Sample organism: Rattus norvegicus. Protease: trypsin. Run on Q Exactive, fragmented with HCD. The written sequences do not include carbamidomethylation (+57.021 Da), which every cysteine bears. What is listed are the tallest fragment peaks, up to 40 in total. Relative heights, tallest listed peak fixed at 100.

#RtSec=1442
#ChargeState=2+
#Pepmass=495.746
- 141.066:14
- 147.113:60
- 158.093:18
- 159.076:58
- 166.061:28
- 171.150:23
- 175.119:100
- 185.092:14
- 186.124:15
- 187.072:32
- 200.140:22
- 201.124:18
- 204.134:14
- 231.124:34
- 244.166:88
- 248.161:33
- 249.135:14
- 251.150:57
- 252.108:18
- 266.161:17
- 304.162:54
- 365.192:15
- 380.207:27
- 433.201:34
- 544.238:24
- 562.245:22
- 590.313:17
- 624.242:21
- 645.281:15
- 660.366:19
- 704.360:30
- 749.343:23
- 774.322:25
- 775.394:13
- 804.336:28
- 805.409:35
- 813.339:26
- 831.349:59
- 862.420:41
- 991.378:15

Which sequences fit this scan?
GASDDEIKR (99%)

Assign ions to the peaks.
175.119: y1
862.420: y7
660.366: y5
158.093: y1-NH3
775.394: y6

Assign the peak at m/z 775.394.
Ion y6 is the peak at m/z 775.394: the last 6 residues (DDEIKR), charge 1+.

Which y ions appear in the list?
y1, y5, y6 and y7.

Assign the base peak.
m/z 175.119 corresponds to y1, i.e. the last residue (R), charge 1+.

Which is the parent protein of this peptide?
DnaJ (Hsp40) homolog, subfamily B, member 1 (Predicted), isoform CRA_a (Dnajb1_predicted, A6IYD8), residues 14 to 22.